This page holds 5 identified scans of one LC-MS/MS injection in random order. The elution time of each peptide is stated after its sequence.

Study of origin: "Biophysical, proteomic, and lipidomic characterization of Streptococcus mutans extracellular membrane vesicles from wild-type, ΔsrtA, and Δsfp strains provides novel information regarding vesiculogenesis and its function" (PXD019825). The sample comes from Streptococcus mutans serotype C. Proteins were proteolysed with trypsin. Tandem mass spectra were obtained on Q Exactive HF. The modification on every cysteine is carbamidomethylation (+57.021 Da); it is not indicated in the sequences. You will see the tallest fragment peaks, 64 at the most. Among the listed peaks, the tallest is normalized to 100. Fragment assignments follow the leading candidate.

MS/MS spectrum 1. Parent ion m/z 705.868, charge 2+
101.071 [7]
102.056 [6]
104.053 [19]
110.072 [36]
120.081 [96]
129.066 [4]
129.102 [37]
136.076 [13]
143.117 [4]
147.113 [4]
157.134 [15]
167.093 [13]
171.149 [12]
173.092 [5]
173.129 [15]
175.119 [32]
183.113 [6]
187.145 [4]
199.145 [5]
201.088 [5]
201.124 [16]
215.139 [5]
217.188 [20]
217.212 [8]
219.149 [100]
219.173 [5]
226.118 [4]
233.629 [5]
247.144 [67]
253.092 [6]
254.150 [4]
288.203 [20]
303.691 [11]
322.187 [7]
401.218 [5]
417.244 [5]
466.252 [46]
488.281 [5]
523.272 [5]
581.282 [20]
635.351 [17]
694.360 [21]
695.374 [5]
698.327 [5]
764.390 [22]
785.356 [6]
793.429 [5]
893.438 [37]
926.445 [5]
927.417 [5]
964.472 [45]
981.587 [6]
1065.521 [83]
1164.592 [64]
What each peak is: 175.119 y(1), 288.203 y(2), 417.244 y(3), 488.281 y(4), 635.351 y(5), 764.390 y(6), 893.438 y(7), 964.472 y(8), 1065.521 y(9), 1164.592 y(10), 247.144 b(2), 219.149 a(2), 171.149 int. VV-CO, 173.092 int. TA, 173.129 int. VT-CO, 183.113 int. VT-H2O, 199.145 int. VV, 201.088 int. AE, 201.124 int. VT, 102.056 imm(E), 120.081 imm(F)
Shortlist:
1) FVVTAEEFAELR | 99%
Eluted at 87.6 min

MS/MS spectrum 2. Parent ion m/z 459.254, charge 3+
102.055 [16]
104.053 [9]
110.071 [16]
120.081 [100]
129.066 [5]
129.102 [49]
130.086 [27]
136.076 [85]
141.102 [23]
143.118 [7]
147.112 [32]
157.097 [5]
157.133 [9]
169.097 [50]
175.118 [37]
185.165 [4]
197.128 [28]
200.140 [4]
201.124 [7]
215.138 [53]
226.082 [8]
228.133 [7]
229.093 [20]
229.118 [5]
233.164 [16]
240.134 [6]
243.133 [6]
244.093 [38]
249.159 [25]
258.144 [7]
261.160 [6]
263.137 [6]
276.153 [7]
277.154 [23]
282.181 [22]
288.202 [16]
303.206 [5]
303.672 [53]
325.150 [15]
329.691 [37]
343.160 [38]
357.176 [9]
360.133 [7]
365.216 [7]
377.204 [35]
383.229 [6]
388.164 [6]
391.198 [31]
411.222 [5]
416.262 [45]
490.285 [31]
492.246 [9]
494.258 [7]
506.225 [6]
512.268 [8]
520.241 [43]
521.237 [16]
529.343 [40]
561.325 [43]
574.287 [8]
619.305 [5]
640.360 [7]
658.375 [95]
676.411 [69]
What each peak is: 147.112 y(1), 276.153 y(2), 377.204 y(3), 490.285 y(4), 561.325 y(5), 658.375 y(6), 329.691 y(6) 2+, 277.154 b(2), 391.198 b(3), 520.241 b(4), 619.305 b(5), 129.102 y(1)-H2O, 130.086 y(1)-NH3, 258.144 y(2)-H2O, 640.360 y(6)-H2O, 249.159 a(2), 492.246 a(4), 282.181 int. PAL, 325.150 int. NEV-H2O, 343.160 int. NEV, 357.176 int. LNE, 383.229 int. PALT, 512.268 int. PALTE, 102.055 imm(E), 136.076 imm(Y)
Shortlist:
1) YLNEVVPALTEK | 99%
Eluted at 66.3 min

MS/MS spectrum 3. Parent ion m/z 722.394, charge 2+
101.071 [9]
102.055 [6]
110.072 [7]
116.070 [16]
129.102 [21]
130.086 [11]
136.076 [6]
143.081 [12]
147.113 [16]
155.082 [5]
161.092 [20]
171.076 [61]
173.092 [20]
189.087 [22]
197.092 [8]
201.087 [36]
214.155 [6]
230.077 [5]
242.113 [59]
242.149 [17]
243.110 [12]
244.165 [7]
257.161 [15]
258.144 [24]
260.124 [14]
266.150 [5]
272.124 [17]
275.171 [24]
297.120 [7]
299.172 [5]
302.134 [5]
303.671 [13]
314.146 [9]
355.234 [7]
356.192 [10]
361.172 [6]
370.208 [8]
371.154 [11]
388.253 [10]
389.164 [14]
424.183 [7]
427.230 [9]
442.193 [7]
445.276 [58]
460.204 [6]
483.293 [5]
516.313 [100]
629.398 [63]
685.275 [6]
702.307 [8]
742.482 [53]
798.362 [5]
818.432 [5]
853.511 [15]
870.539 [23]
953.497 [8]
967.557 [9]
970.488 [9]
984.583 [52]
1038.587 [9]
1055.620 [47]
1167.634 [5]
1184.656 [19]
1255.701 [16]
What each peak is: 147.113 y(1), 275.171 y(2), 388.253 y(3), 445.276 y(4), 516.313 y(5), 629.398 y(6), 742.482 y(7), 870.539 y(8), 984.583 y(9), 1055.620 y(10), 1184.656 y(11), 1255.701 y(12), 189.087 b(2), 260.124 b(3), 389.164 b(4), 460.204 b(5), 702.307 b(7), 129.102 y(1)-H2O, 130.086 y(1)-NH3, 257.161 y(2)-H2O, 258.144 y(2)-NH3, 853.511 y(8)-NH3, 967.557 y(9)-NH3, 1038.587 y(10)-NH3, 1167.634 y(11)-NH3, 171.076 b(2)-H2O, 242.113 b(3)-H2O, 371.154 b(4)-H2O, 442.193 b(5)-H2O, 685.275 b(7)-NH3, 798.362 b(8)-NH3, 161.092 a(2), 361.172 a(4), 155.082 int. TA-H2O, 173.092 int. TA, 201.087 int. AE, 214.155 int. QL-CO, 242.149 int. QL, 243.110 int. NQ, 272.124 int. AEA, 299.172 int. GLQ, 302.134 int. TAE, 314.146 int. ANQ, 355.234 int. QLI, 356.192 int. NQL, 370.208 int. AGLQ, 427.230 int. ANQL, 101.071 imm(Q), 102.055 imm(E)
Shortlist:
1) STAEANQLIAGLQK | 99%
Eluted at 59.1 min

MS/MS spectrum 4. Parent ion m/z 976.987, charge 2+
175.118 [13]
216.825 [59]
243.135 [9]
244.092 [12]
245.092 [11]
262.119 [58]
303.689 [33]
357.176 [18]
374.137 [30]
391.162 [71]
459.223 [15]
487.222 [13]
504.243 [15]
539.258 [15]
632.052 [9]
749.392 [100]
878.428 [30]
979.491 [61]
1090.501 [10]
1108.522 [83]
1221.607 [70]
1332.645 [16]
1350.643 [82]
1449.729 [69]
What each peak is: 175.118 y(1), 539.258 y(4), 749.392 y(6), 878.428 y(7), 979.491 y(8), 1108.522 y(9), 1221.607 y(10), 1350.643 y(11), 1449.729 y(12), 262.119 b(2), 391.162 b(3), 504.243 b(4), 1090.501 y(9)-H2O, 1332.645 y(11)-H2O, 245.092 b(2)-NH3, 374.137 b(3)-NH3, 487.222 b(4)-NH3, 243.135 int. EI, 244.092 int. NE, 357.176 int. NEI
Shortlist:
1) FNEIVEIETEPISYNR | 99%
Eluted at 85.4 min

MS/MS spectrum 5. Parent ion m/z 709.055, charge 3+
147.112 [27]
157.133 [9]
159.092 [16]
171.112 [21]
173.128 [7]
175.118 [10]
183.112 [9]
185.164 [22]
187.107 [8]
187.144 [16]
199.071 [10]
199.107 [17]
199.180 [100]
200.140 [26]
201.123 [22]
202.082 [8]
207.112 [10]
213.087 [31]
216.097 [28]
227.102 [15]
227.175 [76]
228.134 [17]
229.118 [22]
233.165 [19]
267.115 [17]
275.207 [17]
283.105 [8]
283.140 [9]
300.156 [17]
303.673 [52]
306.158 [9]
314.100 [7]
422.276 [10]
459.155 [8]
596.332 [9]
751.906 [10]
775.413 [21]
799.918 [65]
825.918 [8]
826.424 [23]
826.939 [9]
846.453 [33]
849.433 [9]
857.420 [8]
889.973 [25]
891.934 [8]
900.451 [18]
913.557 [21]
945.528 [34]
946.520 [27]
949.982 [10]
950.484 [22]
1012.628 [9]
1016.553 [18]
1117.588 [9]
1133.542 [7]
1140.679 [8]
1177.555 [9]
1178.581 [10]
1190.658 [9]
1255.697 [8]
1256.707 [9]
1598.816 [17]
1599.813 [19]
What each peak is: 147.112 y(1), 275.207 y(2), 422.276 y(3), 913.557 y(7), 1012.628 y(8), 1140.679 y(9), 1255.697 y(10), 1598.816 y(13), 799.918 y(13) 2+, 900.451 y(15) 2+, 949.982 y(16) 2+, 227.175 b(2), 891.934 y(15)-NH3 2+, 199.180 a(2), 459.155 int. PDMD, 1256.707 y(10) iso1, 1599.813 y(13) iso1
Shortlist:
1) ILVSNPDMDQVLHQLFKK | 99%
Eluted at 96.7 min